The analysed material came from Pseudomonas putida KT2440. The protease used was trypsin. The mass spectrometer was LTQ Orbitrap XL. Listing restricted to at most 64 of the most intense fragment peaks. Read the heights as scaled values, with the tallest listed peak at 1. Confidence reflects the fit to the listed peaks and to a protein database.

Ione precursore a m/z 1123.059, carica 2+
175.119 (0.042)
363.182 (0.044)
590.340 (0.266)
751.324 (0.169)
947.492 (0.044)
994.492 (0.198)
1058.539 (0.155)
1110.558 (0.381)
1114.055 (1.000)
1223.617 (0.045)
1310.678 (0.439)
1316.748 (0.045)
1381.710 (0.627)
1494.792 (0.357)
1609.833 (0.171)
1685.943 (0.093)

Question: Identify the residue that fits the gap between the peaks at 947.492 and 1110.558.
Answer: Observed difference: 163.066. Matching residue: tyrosine (Y). Residue mass: 163.063.

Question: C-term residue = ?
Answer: Arginine, R.

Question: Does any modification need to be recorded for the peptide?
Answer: No reportable modification.

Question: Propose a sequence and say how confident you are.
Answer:
- EKGSSFDIASIYELDKVMGR (firm, 99%)

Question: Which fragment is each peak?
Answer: 1114.055 prec-18^2, 1381.710 y12, 1310.678 y11, 1110.558 y9, 1494.792 y13, 590.340 y5, 994.492 y18^2, 1609.833 y14, 751.324 b7, 1058.539 y19^2, 363.182 y3, 947.492 y8, 175.119 y1

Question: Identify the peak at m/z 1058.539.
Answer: m/z 1058.539 is y19^2: the last 19 residues (KGSSFDIASIYELDKVMGR), charge 2+.

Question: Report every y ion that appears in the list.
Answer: y1, y3, y5, y8, y9, y11, y12, y13, y14, y18 and y19.

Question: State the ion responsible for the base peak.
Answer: For m/z 1114.055, the assignment is prec-18^2: the whole peptide after loss of water.